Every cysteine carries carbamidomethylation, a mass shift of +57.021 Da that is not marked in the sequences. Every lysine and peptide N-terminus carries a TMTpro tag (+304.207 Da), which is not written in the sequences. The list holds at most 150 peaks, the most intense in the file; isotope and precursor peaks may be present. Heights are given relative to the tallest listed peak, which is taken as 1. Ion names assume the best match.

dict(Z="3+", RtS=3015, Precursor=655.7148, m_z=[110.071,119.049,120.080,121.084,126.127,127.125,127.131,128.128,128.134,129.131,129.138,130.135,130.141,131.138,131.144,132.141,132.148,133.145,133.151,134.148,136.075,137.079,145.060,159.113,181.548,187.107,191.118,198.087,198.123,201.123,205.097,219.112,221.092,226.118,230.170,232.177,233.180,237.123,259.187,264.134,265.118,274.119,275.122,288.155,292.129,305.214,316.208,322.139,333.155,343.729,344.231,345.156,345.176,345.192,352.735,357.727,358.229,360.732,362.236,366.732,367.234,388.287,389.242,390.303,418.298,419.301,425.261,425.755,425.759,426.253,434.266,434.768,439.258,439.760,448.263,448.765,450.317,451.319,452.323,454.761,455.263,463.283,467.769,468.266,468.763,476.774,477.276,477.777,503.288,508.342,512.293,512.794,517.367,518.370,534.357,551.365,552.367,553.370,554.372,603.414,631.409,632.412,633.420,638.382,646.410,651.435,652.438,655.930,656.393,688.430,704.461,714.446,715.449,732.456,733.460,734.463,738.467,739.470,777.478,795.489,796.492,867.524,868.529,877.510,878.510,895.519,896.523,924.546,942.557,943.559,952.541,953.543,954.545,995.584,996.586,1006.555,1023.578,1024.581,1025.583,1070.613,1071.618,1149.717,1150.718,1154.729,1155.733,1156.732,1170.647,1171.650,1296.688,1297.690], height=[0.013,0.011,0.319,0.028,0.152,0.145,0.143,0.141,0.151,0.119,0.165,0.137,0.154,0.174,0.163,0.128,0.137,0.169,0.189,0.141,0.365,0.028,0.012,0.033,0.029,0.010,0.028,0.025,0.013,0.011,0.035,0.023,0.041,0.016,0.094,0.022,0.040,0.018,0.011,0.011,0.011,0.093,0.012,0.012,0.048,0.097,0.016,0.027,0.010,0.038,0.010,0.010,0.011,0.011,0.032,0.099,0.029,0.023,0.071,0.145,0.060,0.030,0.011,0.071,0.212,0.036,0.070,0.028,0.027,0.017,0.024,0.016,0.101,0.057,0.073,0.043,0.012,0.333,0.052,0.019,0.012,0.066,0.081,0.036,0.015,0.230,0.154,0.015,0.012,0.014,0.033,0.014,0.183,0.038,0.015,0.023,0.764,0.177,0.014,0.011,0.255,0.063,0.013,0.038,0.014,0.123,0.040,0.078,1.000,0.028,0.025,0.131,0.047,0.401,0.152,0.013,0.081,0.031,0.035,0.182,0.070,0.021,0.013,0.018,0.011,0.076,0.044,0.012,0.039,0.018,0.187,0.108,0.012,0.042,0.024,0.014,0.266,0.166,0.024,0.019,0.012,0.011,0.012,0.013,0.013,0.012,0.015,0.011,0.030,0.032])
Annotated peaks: 451.32 y1 +K, 552.37 y2 +T, 651.44 y3 +V, 738.47 y4 +S, 795.49 y5 +G, 942.56 y6 +F, 1070.61 y8 +GA, 418.30 b1 +I, 517.37 b2 +V, 631.41 b3 +N, 732.46 b4 +T, 895.52 b5 +Y, 952.54 b6 +G, 1023.58 b7 +A, 1170.65 b8 +F, 534.36 y2-H2O, 633.42 y3-H2O, 360.73 y4-H2O 2+, 777.48 y5-H2O, 389.24 y5-H2O 2+, 924.55 y6-H2O, 995.58 y7-H2O, 714.45 b4-H2O, 877.51 b5-H2O, 1006.56 b7-NH3, 1296.69 b10-H2O, 390.30 a1, 603.41 a3, 704.46 a4, 867.52 a5, 145.06 int. GS, 159.11 int. SV-CO, 187.11 int. SV, 191.12 int. AF-CO, 201.12 int. VT, 205.10 int. FG, 219.11 int. AF, 221.09 int. YG, 237.12 int. TY-CO, 265.12 int. TY, 288.16 int. SVT, 292.13 int. YGA, 322.14 int. TYG, 333.16 int. GAFG, 345.18 int. GSVT, 120.08 F immonium, 136.08 Y immonium, 305.21 whole tag, 126.13 reporter, 127.13 reporter, 127.13 reporter, 128.13 reporter, 128.13 reporter, 129.13 reporter, 129.14 reporter, 130.14 reporter, 130.14 reporter, 131.14 reporter, 131.14 reporter, 132.14 reporter, 132.15 reporter, 133.15 reporter, 133.15 reporter, 134.15 reporter, 121.08 F immonium isotope, 137.08 Y immonium isotope, 419.30 b1 isotope, 452.32 y1 isotope, 518.37 b2 isotope, 553.37 y2 isotope, 554.37 y2 2nd isotope, 632.41 b3 isotope, 652.44 y3 isotope, 715.45 b4-H2O isotope, 733.46 b4 isotope, 734.46 b4 2nd isotope, 739.47 y4 isotope, 796.49 y5 isotope, 868.53 a5 isotope, 878.51 b5-H2O isotope, 896.52 b5 isotope, 943.56 y6 isotope, 953.54 b6 isotope, 954.55 b6 2nd isotope, 996.59 y7-H2O isotope, 1024.58 b7 isotope, 1025.58 b7 2nd isotope, 1071.62 y8 isotope, 1171.65 b8 isotope, 1297.69 b10-H2O isotope
Top hit: IVNTYGAFGSVTK
Chance of being right: 99%
Not ruled out: none close
Molecular formula: C78[13C]14H147N17[15N]4O25
Theoretical neutral mass: 1964.1228 Da
Error: -0.1 ppm
Matched intensity: 71%
Species: Mus musculus
Residues the ladder does not order: none

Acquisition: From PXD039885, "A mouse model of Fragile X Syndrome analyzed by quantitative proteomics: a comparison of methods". The analysed material came from Mus musculus. Digest: trypsin. These are HCD spectra acquired on Orbitrap Eclipse.